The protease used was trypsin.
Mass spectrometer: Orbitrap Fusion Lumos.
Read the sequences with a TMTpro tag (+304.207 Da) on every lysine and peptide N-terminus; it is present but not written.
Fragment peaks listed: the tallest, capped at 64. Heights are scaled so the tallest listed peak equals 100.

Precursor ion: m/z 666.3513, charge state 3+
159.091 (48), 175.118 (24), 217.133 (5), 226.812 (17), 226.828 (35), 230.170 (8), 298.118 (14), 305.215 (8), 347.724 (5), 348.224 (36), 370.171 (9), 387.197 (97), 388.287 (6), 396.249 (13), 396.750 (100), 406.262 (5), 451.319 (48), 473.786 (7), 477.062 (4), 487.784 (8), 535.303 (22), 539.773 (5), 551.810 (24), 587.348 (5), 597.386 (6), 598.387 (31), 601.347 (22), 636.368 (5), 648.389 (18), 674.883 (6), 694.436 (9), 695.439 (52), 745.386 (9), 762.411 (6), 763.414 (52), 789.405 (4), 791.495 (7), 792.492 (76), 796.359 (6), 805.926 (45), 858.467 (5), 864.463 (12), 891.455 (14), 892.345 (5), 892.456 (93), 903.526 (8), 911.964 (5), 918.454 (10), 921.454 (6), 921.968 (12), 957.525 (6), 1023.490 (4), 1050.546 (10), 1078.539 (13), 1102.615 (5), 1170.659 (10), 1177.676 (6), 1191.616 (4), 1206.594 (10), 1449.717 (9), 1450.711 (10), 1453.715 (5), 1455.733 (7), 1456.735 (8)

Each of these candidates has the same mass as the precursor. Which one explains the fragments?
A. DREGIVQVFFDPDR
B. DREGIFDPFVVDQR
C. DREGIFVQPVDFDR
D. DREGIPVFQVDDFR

Candidate A, DREGIVQVFFDPDR.

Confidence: confident
Annotation: {"175.118": "y1+", "387.197": "y3+", "796.359": "y6+", "1023.490": "y8+", "789.405": "y13++", "762.411": "b4+", "487.784": "b6++", "1102.615": "b7+", "551.810": "b7++", "601.347": "b8++", "674.883": "b9++", "805.926": "b11++", "911.964": "b13++", "370.171": "y3-NH3+", "858.467": "b5-NH3+", "957.525": "b6-NH3+", "305.215": "cleaved tag"}
Further peaks fit a co-eluting peptide: TEIDEWQPPFK [z=3] - y1+ 451.319, b2+ 535.303, y2+ 598.387, b3+ 648.389, y3+ 695.439, b4+ 763.414, y4+ 792.492, b5+ 892.456, b6+ 1078.539, b7+ 1206.594